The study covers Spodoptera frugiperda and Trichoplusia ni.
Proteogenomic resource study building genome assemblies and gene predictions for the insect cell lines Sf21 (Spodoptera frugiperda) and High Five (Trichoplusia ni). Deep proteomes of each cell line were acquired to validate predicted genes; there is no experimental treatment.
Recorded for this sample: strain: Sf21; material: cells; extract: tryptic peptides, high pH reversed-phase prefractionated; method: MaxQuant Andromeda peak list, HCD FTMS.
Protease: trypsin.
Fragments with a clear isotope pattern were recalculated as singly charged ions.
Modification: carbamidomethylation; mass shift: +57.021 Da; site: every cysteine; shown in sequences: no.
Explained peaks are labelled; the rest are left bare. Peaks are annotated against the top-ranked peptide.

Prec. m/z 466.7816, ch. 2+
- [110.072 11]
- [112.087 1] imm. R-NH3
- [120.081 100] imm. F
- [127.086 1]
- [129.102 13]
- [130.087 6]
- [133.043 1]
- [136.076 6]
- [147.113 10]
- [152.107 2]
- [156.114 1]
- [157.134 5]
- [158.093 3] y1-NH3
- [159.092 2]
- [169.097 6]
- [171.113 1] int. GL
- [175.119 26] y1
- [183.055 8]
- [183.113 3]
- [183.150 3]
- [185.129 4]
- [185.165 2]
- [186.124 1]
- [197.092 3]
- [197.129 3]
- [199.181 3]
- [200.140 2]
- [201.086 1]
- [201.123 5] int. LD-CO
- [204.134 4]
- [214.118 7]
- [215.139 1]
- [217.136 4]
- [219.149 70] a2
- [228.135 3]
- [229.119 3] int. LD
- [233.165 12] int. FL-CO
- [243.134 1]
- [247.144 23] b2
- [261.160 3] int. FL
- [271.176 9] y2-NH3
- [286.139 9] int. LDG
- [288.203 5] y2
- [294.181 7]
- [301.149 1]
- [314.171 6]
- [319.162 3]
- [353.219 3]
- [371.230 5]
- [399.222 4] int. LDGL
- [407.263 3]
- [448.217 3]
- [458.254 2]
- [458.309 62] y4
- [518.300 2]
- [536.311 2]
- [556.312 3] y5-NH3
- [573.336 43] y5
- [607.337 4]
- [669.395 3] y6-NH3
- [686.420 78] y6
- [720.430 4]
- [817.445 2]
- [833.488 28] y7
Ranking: {"VFLDGLIR": "50%", "VFLDGLLR": "50%"}
The sequence fits with Ile and with Leu.